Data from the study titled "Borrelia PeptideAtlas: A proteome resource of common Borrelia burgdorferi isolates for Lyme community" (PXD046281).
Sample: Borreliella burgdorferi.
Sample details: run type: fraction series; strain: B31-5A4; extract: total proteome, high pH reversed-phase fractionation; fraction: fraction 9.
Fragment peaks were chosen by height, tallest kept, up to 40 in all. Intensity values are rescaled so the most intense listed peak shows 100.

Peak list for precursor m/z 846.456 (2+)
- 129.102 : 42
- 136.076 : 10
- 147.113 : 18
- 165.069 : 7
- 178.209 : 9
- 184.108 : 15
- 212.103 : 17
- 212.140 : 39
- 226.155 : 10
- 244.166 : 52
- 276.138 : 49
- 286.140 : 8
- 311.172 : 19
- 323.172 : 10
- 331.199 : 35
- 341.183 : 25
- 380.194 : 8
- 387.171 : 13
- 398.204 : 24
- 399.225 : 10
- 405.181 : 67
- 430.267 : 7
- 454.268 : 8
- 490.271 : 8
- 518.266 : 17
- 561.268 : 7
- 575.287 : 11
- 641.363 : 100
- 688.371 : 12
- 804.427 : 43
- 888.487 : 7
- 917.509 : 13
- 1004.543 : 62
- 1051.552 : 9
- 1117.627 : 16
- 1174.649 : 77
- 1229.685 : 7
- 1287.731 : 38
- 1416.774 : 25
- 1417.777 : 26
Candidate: M(+15.99)KEIGISIYPNVSPK
Certainty: 99%
Other possibilities: none found
Modifications: oxidation on M1 | Measured neutral mass: 1690.897 Da
Fragment ions: {"129.102": "y1-H2O", "136.076": "imm. Y", "147.113": "y1", "184.108": "PN-CO internal", "212.103": "PN internal", "212.140": "b2-CH4SO", "226.155": "y2-H2O", "244.166": "y2", "276.138": "b2", "311.172": "PNV internal", "331.199": "y3", "341.183": "b3-CH4SO", "387.171": "b3-H2O", "398.204": "PNVS internal", "405.181": "b3", "430.267": "y4", "454.268": "b4-CH4SO", "490.271": "a4", "518.266": "b4", "575.287": "b5", "641.363": "y6", "688.371": "b6", "804.427": "y7", "888.487": "b8", "917.509": "y8", "1004.543": "y9", "1051.552": "b9", "1117.627": "y10", "1174.649": "y11", "1287.731": "y12", "1416.774": "y13", "1417.777": "y13 isotope"}